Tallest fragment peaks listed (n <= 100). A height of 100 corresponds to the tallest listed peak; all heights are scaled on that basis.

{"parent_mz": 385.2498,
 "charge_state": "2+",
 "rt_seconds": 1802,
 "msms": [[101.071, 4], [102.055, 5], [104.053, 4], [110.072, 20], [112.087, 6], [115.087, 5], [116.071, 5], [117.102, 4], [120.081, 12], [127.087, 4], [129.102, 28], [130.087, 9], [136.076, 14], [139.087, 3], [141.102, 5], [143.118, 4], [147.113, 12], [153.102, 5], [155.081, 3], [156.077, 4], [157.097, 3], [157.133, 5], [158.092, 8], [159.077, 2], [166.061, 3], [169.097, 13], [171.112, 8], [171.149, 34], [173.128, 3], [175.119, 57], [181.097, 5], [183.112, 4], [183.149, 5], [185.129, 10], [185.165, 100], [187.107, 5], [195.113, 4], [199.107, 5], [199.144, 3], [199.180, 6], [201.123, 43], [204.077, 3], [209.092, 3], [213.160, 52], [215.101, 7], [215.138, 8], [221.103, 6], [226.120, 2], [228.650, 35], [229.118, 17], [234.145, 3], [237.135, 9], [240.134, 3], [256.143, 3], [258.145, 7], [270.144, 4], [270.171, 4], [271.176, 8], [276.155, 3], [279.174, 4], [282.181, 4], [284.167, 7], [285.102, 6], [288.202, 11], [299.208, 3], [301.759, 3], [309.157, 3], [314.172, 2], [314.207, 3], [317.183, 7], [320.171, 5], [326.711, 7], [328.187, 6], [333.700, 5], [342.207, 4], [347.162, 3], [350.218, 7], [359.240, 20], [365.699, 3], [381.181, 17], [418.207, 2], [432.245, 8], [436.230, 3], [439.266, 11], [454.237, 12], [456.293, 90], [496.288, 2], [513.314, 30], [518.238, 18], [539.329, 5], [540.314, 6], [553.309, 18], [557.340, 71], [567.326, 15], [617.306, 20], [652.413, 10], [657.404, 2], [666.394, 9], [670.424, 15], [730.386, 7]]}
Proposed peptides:
1. VLTPALR, 0.98
Calculated mass: 768.4858 Da
Mass error: -0.9 ppm
Bonds covered: 6 of 6
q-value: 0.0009
Observed mass: 768.485 Da
Fragment ions:
185.165  a2
456.293  y4
557.340  y5
175.119  y1
213.160  b2
228.650  y4 2+
359.240  y3
670.424  y6
169.097  int. PA
439.266  y4-NH3
288.202  y2
185.129  int. AL
652.413  y6-H2O
215.138  int. LT
171.112  int. TP-CO
158.092  y1-NH3
271.176  y2-NH3
326.711  y6-H2O 2+
540.314  y5-NH3
112.087  R-NH3 immonium
539.329  y5-H2O
181.097  int. TP-H2O
157.133  int. AL-CO
141.102  int. PA-CO
199.107  int. TP
282.181  int. PAL
279.174  y5 2+
270.171  y5-H2O 2+
270.144  int. TPA
314.207  b3

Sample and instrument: The sample under study is from Arabidopsis thaliana. The sample was digested using trypsin. Instrument used: Q Exactive HF-X. Fragmentation used: HCD.